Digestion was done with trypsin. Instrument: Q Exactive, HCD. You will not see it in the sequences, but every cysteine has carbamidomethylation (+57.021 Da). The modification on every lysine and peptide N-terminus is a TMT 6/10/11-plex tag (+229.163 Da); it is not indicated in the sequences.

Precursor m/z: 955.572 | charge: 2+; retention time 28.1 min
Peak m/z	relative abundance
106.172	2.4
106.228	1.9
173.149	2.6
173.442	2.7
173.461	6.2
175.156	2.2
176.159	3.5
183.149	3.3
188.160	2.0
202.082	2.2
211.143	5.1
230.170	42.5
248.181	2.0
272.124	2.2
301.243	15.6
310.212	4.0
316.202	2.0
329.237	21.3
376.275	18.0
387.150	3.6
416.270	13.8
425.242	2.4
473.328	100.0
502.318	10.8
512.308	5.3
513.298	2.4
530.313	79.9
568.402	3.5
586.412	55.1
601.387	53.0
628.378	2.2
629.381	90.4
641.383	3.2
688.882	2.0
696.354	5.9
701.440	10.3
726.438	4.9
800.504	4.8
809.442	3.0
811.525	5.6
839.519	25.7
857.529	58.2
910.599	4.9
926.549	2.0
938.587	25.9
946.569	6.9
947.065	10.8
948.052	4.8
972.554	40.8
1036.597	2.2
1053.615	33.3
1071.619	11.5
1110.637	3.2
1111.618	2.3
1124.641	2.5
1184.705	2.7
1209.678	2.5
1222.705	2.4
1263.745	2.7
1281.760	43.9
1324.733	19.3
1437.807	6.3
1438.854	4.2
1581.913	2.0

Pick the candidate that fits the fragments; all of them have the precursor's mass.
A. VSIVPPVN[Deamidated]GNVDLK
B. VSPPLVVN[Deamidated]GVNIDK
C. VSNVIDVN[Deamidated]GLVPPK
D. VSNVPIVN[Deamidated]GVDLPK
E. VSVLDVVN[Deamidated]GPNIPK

(D)

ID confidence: confident
Fragment matches: PI-28 internal = 183.149, SN internal = 202.082, PI internal = 211.143, intact tag = 230.170, VN[Deamidated]G internal = 272.124, a1 = 301.243, VPI internal = 310.212, b1 = 329.237, y1 = 376.275, N[Deamidated]GVD internal = 387.150, b2 = 416.270, PIVN[Deamidated] internal = 425.242, y2 = 473.328, a3 = 502.318, b3-18 = 512.308, b3 = 530.313, y3-18 = 568.402, y3 = 586.412, a4 = 601.387, b4 = 629.381, y10(2+) = 641.383, y4 = 701.440, b5 = 726.438, y5 = 800.504, a6 = 811.525, b6 = 839.519, y6 = 857.529, b7 = 938.587, p-18(2+) = 946.569, p-17(2+) = 947.065, y7 = 972.554, b8 = 1053.615, y8 = 1071.619, b9 = 1110.637, y9 = 1184.705, y10-18 = 1263.745, y10 = 1281.760, b11 = 1324.733, b12 = 1437.807, y13 = 1581.913